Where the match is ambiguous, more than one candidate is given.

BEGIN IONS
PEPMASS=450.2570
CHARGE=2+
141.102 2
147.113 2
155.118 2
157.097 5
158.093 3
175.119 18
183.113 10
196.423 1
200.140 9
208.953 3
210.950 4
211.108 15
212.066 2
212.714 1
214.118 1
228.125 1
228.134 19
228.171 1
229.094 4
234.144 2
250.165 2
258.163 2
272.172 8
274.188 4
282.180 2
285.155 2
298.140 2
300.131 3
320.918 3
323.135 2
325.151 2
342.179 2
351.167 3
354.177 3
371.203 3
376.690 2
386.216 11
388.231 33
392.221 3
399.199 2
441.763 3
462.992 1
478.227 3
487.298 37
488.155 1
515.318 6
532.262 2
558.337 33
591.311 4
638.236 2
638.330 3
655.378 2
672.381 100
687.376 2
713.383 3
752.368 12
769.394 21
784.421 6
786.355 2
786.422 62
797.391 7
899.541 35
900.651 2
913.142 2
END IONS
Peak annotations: [(175.119, "y1"), (274.188, "y2"), (388.231, "y3"), (487.298, "y4"), (558.337, "y5"), (672.381, "y6"), (786.422, "y7"), (228.134, "b2"), (342.179, "b3"), (158.093, "y1-NH3"), (371.203, "y3-NH3"), (769.394, "y7-NH3"), (211.108, "b2-NH3"), (325.151, "b3-NH3"), (200.140, "a2"), (214.118, "internal VN"), (229.094, "internal NN"), (285.155, "internal NAV"), (300.131, "internal NNA"), (399.199, "internal NNAV")]
Top candidate: INNAVNVR
Match confidence: 0.99
Modifications: none
Molecular formula: C37H66N14O12
Calculated mass: 898.4985 Da
Precursor error: +1.1 ppm
Matched intensity: 68%
Backbone bonds with an ion: 7 of 7
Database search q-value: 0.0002
Protein's organism: Mus musculus
Measured neutral mass: 898.499 Da

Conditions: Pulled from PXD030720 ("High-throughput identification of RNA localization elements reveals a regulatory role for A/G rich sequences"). Sample: Mus musculus. Recorded for this sample: material: RNA pull-down eluate from differentiated neuronal cell lysate; extract: desthiobiotinylated RNA affinity purification. Proteins were proteolysed with trypsin. Instrument used: Q Exactive HF. Multiply charged fragments may be listed at their singly charged m/z, since the data were charge-deconvoluted.